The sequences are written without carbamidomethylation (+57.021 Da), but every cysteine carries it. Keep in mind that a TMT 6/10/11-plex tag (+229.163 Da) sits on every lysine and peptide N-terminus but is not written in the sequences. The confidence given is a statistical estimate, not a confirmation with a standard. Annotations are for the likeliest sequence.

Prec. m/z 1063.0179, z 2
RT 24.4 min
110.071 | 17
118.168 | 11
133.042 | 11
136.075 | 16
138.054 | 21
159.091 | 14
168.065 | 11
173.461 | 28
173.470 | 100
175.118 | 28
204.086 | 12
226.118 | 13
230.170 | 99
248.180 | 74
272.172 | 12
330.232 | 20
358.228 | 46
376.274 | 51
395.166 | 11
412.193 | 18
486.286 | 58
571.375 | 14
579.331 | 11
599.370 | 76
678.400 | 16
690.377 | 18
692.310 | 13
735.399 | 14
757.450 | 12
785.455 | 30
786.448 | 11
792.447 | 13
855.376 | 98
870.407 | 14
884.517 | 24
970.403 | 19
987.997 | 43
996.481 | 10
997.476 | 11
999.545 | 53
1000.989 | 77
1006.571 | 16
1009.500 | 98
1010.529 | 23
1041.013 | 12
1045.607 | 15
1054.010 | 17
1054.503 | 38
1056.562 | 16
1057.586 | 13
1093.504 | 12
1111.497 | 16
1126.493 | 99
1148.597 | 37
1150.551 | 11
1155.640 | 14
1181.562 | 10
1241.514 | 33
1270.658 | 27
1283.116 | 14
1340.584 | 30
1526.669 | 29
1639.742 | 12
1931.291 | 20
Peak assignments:
175.12 → y1
692.31 → y6
855.38 → y7
970.40 → y8
1126.49 → y10
1241.51 → y11
1340.58 → y12
1526.67 → y13
1639.74 → y14
358.23 → b1
486.29 → b2
599.37 → b3
785.46 → b4
884.52 → b5
999.55 → b6
1056.56 → b7
1155.64 → b8
1270.66 → b9
330.23 → a1
571.38 → a3
757.45 → a4
1054.01 → prec-H2O++
1054.50 → prec-NH3++
133.04 → C(cam) immonium
136.08 → Y immonium
159.09 → W immonium
230.17 → cleaved tag
Top candidate: QQLWVDGVDYGTQCAR
Conf.: firm, 99%
Formula: C89[13C]4H142N25[15N]O29S
Precursor error: -2.3 ppm
Explained intensity: 51%
Bonds covered: 11 of 15
Protein: lytic cellulose monooxygenase (C4-dehydrogenating) (CTHT_0022130, G0S408)
Position in protein: 24-39
Protein's organism: Chaetomium thermophilum
Precursor neutral mass: 2124.021 Da
Termini: one end was not made by the enzyme

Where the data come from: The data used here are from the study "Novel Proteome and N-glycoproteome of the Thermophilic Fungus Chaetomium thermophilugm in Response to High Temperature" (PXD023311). The sample comes from Thermochaetoides thermophila. Sample details: strain: CGMCC 3.17990; material: mycelium; medium: CCM medium; time: 3 days growth; temperature: 30, 50 and 55 °C mixed in one TMT set; fraction: 18. Enzyme used for proteolysis: trypsin. Fragmentation by HCD; spectra measured on Q Exactive Plus.